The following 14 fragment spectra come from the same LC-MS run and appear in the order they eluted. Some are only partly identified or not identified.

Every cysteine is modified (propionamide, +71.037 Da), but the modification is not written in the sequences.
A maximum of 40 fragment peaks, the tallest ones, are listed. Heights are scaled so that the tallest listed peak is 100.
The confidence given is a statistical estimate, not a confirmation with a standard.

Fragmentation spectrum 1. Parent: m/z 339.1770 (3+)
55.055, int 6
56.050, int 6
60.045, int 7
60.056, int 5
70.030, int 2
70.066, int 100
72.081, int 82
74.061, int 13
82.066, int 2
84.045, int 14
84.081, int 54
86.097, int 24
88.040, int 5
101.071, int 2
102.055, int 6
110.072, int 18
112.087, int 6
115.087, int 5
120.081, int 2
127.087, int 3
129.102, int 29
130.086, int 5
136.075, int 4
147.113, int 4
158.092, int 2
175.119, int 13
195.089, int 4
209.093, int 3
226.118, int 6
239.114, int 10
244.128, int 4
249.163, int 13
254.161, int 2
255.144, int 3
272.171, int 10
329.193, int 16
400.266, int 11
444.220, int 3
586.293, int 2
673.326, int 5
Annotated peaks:
m/z 175.119: y1
m/z 272.171: y2
m/z 329.193: y3
m/z 444.220: y4
m/z 586.293: y6
m/z 673.326: y7
m/z 158.092: y1-NH3
m/z 254.161: y2-H2O
m/z 255.144: y2-NH3
m/z 244.128: internal-DK
m/z 60.045: imm S
m/z 70.066: imm P
m/z 72.081: imm V
m/z 84.081: imm K-NH3
m/z 88.040: imm D
m/z 112.087: imm R-NH3
Possible identities: {"VDKSAADGPR": "99%"}
Precursor mass error: -0.2 ppm
Explained intensity: 61%

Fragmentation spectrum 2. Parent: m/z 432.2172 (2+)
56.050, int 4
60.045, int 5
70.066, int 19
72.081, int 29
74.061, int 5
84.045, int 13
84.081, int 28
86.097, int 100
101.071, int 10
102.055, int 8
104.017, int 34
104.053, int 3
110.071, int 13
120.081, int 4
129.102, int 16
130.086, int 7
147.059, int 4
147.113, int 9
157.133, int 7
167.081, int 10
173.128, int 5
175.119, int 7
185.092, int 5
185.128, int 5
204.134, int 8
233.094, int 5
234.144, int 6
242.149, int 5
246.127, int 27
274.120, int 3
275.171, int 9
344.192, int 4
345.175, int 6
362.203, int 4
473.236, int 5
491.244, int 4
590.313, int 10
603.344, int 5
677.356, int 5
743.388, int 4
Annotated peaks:
m/z 147.113: y1
m/z 204.134: y2
m/z 275.171: y3
m/z 491.244: y5
m/z 246.127: y5(2+)
m/z 590.313: y6
m/z 274.120: b2
m/z 129.102: y1-H2O
m/z 130.086: y1-NH3
m/z 473.236: y5-H2O
m/z 147.059: a1
m/z 60.045: imm S
m/z 72.081: imm V
m/z 84.045: imm E-H2O
m/z 84.081: imm K-NH3
m/z 102.055: imm E
Possible identities: {"CVVSEAGK": "85%"}
Precursor mass error: -2.3 ppm
Explained intensity: 40%

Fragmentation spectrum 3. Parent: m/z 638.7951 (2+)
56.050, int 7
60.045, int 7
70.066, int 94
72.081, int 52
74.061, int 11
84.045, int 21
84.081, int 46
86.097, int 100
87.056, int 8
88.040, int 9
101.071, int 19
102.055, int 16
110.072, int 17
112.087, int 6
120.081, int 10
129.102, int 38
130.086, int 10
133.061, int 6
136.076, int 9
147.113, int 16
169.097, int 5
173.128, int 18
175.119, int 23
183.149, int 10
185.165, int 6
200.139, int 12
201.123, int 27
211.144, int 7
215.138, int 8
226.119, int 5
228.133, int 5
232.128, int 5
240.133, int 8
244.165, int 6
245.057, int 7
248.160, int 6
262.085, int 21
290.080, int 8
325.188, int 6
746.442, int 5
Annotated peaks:
m/z 147.113: y1
m/z 290.080: b2
m/z 129.102: y1-H2O
m/z 130.086: y1-NH3
m/z 88.040: a1
m/z 262.085: a2
m/z 325.188: internal-PLN
m/z 60.045: imm S
m/z 70.066: imm P
m/z 84.045: imm E-H2O
m/z 84.081: imm K-NH3
m/z 86.097: imm L/I
m/z 87.056: imm N
m/z 102.055: imm E
Possible identities: {"DCPLNAEAASSK": "60%"}

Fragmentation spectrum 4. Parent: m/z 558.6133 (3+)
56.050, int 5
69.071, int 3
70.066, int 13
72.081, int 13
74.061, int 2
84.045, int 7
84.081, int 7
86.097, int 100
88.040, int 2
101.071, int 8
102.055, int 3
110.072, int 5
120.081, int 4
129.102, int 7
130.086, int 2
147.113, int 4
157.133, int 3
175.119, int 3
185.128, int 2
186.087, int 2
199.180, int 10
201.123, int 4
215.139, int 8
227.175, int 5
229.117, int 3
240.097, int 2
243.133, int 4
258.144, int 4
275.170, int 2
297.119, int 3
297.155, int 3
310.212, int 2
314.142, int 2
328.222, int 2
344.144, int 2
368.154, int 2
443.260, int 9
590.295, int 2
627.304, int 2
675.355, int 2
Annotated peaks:
m/z 147.113: y1
m/z 74.061: y1(2+)
m/z 275.170: y2
m/z 443.260: y4
m/z 590.295: y5
m/z 243.133: b2
m/z 627.304: b6
m/z 129.102: y1-H2O
m/z 130.086: y1-NH3
m/z 258.144: y2-NH3
m/z 215.139: a2
m/z 157.133: internal-AI-CO
m/z 185.128: internal-AI
m/z 186.087: internal-QG
m/z 201.123: internal-ID-CO
m/z 229.117: internal-ID
m/z 297.155: internal-PAQ
m/z 344.144: internal-IDD
m/z 70.066: imm P
m/z 84.045: imm E-H2O
m/z 84.081: imm K-NH3
m/z 86.097: imm L/I
m/z 88.040: imm D
m/z 101.071: imm Q
m/z 102.055: imm E
Possible identities: {"LEQGQAIDDLM(ox)PAQK via the M+1 peak": "75%"}

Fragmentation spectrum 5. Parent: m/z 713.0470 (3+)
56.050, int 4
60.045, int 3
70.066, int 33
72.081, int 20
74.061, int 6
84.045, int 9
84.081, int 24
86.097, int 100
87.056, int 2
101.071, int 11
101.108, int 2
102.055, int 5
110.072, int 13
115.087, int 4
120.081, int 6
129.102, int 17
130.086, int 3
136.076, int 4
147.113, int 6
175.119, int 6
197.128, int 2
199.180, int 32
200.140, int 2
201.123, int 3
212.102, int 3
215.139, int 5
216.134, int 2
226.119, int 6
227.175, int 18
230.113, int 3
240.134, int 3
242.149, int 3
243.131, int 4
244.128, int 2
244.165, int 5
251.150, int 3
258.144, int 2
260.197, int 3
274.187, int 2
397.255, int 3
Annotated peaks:
m/z 147.113: y1
m/z 74.061: y1(2+)
m/z 260.197: y2
m/z 397.255: y3
m/z 227.175: b2
m/z 129.102: y1-H2O
m/z 130.086: y1-NH3
m/z 199.180: a2
m/z 201.123: internal-LS
m/z 216.134: internal-KD-CO
m/z 226.119: internal-PQ
m/z 244.128: internal-KD
m/z 251.150: internal-HL
m/z 60.045: imm S
m/z 70.066: imm P
m/z 84.045: imm E-H2O
m/z 84.081: imm K-NH3
m/z 86.097: imm L/I
m/z 101.071: imm Q
m/z 101.108: imm K
m/z 102.055: imm E
m/z 110.072: imm H
Possible identities: {"LILEQM(ox)QKDPQALSEHLK": "60%"}

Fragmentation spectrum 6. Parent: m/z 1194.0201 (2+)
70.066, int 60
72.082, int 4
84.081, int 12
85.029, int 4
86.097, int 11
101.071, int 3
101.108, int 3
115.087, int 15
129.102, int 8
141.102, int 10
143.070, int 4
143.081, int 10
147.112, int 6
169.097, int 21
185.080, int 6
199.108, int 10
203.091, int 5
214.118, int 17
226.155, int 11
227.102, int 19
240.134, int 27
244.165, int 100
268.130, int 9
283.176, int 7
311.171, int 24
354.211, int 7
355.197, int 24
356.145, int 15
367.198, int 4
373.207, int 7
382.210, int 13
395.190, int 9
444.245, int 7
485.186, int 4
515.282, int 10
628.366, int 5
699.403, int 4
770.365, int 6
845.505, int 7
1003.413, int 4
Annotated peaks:
m/z 147.112: y1
m/z 244.165: y2
m/z 373.207: y3
m/z 444.245: y4
m/z 515.282: y5
m/z 628.366: y6
m/z 699.403: y7
m/z 1003.413: y17(2+)
m/z 143.081: b2
m/z 214.118: b3
m/z 311.171: b4
m/z 382.210: b5
m/z 129.102: y1-H2O
m/z 226.155: y2-H2O
m/z 355.197: y3-H2O
m/z 115.087: a2
m/z 283.176: a4
m/z 354.211: a5
m/z 141.102: internal-AP-CO
m/z 169.097: internal-AP
m/z 199.108: internal-PE-CO
m/z 227.102: internal-PE
m/z 240.134: internal-AAP
m/z 356.145: internal-PEE
m/z 395.190: internal-PAPE
m/z 485.186: internal-PEEE
m/z 70.066: imm P
m/z 84.081: imm K-NH3
m/z 86.097: imm L/I
m/z 101.071: imm Q
m/z 101.108: imm K
Possible identities: {"AAAPAPEEEM(ox)DECEQALAAEPK": "99%"}
Precursor mass error: -2.0 ppm
Explained intensity: 91%

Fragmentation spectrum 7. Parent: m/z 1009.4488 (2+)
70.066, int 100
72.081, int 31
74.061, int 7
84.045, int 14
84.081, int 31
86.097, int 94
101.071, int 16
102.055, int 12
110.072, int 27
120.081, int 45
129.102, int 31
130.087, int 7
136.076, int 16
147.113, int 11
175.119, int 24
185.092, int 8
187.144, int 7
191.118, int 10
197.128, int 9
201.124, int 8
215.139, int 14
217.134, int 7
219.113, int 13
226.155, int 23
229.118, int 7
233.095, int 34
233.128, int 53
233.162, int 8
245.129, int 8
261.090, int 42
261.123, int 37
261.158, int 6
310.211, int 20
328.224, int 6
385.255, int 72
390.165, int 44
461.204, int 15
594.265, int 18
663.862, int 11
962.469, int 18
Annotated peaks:
m/z 175.119: y1
m/z 594.265: y5
m/z 962.469: y9
m/z 261.090: b2
m/z 102.055: a1
m/z 233.095: a2
m/z 201.124: internal-IS
m/z 217.134: internal-FP-CO
m/z 233.128: internal-PY-CO
m/z 245.129: internal-FP
m/z 261.123: internal-PY
m/z 390.165: internal-PYE
m/z 461.204: internal-PYEA
m/z 70.066: imm P
m/z 74.061: imm T
m/z 84.045: imm E-H2O
m/z 86.097: imm L/I
m/z 120.081: imm F
m/z 136.076: imm Y
Possible identities: {"EMFPYEASTPTGISASCR": "60%"}

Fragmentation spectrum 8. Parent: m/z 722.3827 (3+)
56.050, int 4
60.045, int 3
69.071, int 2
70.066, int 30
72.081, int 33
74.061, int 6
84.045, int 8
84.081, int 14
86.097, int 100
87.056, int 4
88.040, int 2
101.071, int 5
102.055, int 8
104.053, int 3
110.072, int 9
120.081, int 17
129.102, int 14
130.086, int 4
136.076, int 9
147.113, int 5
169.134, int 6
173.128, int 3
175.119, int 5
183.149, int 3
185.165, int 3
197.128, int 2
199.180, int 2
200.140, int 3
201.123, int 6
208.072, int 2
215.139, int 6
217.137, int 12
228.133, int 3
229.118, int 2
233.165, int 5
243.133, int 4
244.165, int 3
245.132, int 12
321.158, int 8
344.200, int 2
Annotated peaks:
m/z 147.113: y1
m/z 74.061: y1(2+)
m/z 321.158: y2
m/z 245.132: b2
m/z 344.200: b3
m/z 129.102: y1-H2O
m/z 130.086: y1-NH3
m/z 217.137: a2
m/z 201.123: internal-DI-CO
m/z 215.139: internal-IE-CO
m/z 229.118: internal-DI
m/z 243.133: internal-IE
m/z 72.081: imm V
m/z 84.045: imm E-H2O
m/z 84.081: imm K-NH3
m/z 86.097: imm L/I
m/z 88.040: imm D
m/z 102.055: imm E
m/z 104.053: imm M
m/z 120.081: imm F
Possible identities: {"IMVIKDIEREDIEFICK": "90%"}
Precursor mass error: -0.4 ppm
Explained intensity: 71%

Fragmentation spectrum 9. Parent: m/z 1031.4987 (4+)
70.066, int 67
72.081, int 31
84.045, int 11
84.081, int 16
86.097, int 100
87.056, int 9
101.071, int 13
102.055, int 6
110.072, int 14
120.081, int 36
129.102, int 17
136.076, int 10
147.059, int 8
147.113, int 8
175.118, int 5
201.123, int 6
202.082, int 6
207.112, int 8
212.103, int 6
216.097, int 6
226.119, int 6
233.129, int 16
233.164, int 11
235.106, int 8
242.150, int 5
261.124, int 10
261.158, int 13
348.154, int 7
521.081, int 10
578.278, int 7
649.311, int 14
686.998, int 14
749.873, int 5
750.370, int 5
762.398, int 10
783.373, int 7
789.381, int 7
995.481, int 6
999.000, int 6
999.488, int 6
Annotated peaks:
m/z 147.113: y1
m/z 578.278: y6
m/z 649.311: y7
m/z 762.398: y8
m/z 749.873: y14(2+)
m/z 202.082: b2
m/z 995.481: b19(2+)
m/z 129.102: y1-H2O
m/z 201.123: internal-LS
m/z 207.112: internal-SF-CO
m/z 212.103: internal-NP
m/z 216.097: internal-NT
m/z 233.129: internal-PY-CO
m/z 233.164: internal-FI-CO
m/z 235.106: internal-SF
m/z 261.124: internal-PY
m/z 261.158: internal-FI
m/z 348.154: internal-PYS
m/z 70.066: imm P
m/z 72.081: imm V
m/z 84.045: imm E-H2O
m/z 84.081: imm K-NH3
m/z 86.097: imm L/I
m/z 87.056: imm N
m/z 102.055: imm E
m/z 110.072: imm H
m/z 120.081: imm F
m/z 136.076: imm Y
m/z 750.370: y14(2+) iso1
Possible identities: {"SNTTSKPSHLVDAHTAEVNCLSFNPYSEFILATGSADK": "60%"}

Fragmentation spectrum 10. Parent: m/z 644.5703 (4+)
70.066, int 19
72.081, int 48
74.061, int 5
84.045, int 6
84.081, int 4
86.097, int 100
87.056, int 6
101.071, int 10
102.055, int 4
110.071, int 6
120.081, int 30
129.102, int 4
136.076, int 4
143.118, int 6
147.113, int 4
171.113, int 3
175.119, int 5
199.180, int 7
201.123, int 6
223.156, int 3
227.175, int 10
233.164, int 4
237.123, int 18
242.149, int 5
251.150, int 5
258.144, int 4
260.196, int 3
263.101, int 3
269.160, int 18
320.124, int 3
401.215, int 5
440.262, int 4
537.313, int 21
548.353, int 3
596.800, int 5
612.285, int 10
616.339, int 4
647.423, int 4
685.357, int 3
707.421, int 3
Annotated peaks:
m/z 175.119: y1
m/z 401.215: y3
m/z 616.339: y5
m/z 596.800: y11(2+)
m/z 171.113: b2
m/z 143.118: a2
m/z 199.180: internal-IL-CO
m/z 201.123: internal-LS
m/z 223.156: internal-LH-CO
m/z 227.175: internal-IL
m/z 251.150: internal-LH
m/z 320.124: internal-FGD
m/z 70.066: imm P
m/z 72.081: imm V
m/z 84.045: imm E-H2O
m/z 84.081: imm K-NH3
m/z 86.097: imm L/I
m/z 87.056: imm N
m/z 102.055: imm E
m/z 110.071: imm H
m/z 120.081: imm F
Possible identities: {"VANILHDDCAFLSAFGDVSKPER": "60%"}

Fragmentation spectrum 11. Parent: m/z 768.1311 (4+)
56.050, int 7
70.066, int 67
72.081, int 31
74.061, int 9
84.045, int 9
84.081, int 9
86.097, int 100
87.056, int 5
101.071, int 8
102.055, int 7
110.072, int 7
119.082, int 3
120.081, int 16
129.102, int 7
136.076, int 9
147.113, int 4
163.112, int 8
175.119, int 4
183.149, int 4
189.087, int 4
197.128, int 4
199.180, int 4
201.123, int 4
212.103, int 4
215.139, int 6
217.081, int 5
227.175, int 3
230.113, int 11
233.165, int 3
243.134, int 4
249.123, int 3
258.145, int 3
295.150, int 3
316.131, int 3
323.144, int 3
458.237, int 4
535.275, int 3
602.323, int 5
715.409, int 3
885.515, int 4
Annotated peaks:
m/z 147.113: y1
m/z 74.061: y1(2+)
m/z 458.237: y10(2+)
m/z 535.275: y12(2+)
m/z 243.134: b2
m/z 129.102: y1-H2O
m/z 102.055: a1
m/z 215.139: a2
m/z 199.180: internal-II-CO
m/z 201.123: internal-IS
m/z 212.103: internal-NP
m/z 227.175: internal-II
m/z 258.145: internal-ISG
m/z 70.066: imm P
m/z 72.081: imm V
m/z 84.045: imm E-H2O
m/z 84.081: imm K-NH3
m/z 86.097: imm L/I
m/z 87.056: imm N
m/z 101.071: imm Q
m/z 120.081: imm F
m/z 136.076: imm Y
Possible identities: {"ELEQVCNPIISGLYQGAGGPGPGGFGAQGPK": "60%"}

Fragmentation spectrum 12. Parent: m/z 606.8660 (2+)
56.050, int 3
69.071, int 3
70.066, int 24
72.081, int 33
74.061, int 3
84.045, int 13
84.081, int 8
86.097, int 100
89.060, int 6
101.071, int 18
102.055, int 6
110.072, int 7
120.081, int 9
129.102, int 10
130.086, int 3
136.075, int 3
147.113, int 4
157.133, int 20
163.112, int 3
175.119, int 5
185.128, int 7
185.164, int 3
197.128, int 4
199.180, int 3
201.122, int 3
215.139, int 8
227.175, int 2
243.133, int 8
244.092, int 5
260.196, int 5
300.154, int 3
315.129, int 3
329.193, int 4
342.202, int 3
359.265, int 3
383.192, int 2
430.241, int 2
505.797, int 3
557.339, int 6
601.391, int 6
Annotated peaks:
m/z 147.113: y1
m/z 260.196: y2
m/z 359.265: y3
m/z 601.391: y5
m/z 185.128: b2
m/z 129.102: y1-H2O
m/z 130.086: y1-NH3
m/z 505.797: y9-H2O(2+)
m/z 157.133: a2
m/z 199.180: internal-IL-CO
m/z 215.139: internal-LE-CO
m/z 227.175: internal-IL
m/z 243.133: internal-LE
m/z 244.092: internal-QD
m/z 300.154: internal-DAI
m/z 315.129: internal-QDA
m/z 342.202: internal-LEV
m/z 72.081: imm V
m/z 84.045: imm E-H2O
m/z 84.081: imm K-NH3
m/z 86.097: imm L/I
m/z 101.071: imm Q
m/z 102.055: imm E
Possible identities: {"AIQDAILEVLK": "99%"}
Precursor mass error: +4.0 ppm
Explained intensity: 75%

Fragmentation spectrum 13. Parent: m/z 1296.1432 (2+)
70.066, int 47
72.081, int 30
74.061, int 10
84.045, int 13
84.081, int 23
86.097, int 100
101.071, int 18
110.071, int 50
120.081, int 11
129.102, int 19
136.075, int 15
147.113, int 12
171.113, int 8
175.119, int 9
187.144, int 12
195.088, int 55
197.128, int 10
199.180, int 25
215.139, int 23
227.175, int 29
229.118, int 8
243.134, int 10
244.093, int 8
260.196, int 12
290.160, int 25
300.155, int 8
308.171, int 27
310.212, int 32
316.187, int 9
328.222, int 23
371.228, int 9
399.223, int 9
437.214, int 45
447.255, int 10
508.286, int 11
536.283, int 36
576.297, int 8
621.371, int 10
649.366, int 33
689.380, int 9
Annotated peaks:
m/z 147.113: y1
m/z 260.196: y2
m/z 195.088: b2
m/z 308.171: b3
m/z 437.214: b4
m/z 536.283: b5
m/z 649.366: b6
m/z 129.102: y1-H2O
m/z 371.228: y3-NH3
m/z 290.160: b3-H2O
m/z 508.286: a5
m/z 621.371: a6
m/z 171.113: internal-GL
m/z 215.139: internal-LE-CO
m/z 229.118: internal-EV
m/z 243.134: internal-LE
m/z 300.155: internal-GLE
m/z 399.223: internal-GLEV
m/z 70.066: imm P
m/z 72.081: imm V
m/z 84.045: imm E-H2O
m/z 84.081: imm K-NH3
m/z 86.097: imm L/I
m/z 101.071: imm Q
m/z 110.071: imm H
m/z 136.075: imm Y
Possible identities: {"HGLEVIYMIEPIDEYCVQQLK": "90%"}
Precursor mass error: -3.6 ppm
Explained intensity: 76%

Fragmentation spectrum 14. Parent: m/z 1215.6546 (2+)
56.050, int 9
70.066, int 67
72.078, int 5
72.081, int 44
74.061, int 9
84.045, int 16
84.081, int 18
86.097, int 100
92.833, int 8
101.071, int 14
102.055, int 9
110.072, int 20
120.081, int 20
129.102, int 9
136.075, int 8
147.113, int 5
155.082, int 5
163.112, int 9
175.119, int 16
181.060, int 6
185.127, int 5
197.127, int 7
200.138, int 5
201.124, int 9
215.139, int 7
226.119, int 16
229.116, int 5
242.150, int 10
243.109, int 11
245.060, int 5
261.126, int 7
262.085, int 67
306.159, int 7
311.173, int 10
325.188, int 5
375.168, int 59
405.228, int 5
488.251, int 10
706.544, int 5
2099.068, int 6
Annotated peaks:
m/z 175.119: y1
m/z 306.159: y2
m/z 405.228: y3
m/z 262.085: b2
m/z 375.168: b3
m/z 488.251: b4
m/z 245.060: b2-NH3
m/z 311.173: b3-CH4SO
m/z 185.127: internal-LA
m/z 226.119: internal-PQ
m/z 242.150: internal-LQ
m/z 243.109: internal-QN
m/z 261.126: internal-M(ox)L
m/z 70.066: imm P
m/z 72.081: imm V
m/z 84.045: imm Q-NH3
m/z 86.097: imm L/I
m/z 101.071: imm Q
m/z 136.075: imm Y
Possible identities: {"NM(ox)LLQNPQLAYALLQAQVVMR": "90%"}
Precursor mass error: +1.0 ppm
Explained intensity: 73%

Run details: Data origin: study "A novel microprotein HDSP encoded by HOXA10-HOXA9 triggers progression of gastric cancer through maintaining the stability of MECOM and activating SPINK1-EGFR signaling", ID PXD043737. Sample origin: Homo sapiens. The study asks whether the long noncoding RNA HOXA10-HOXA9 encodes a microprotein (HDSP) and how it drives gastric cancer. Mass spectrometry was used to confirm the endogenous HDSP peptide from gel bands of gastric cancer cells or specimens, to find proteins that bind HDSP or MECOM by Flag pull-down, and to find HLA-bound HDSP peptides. Proteins were separated by SDS-PAGE, and the band at the HDSP molecular weight or the anti-Flag immunoprecipitates were digested in-gel with trypsin. Analysis was nano-LC-MS/MS on a Q Exactive with a Mascot search against UniProt human. Cleaved with trypsin. MS instrument: Q Exactive HF | fragmentation: HCD.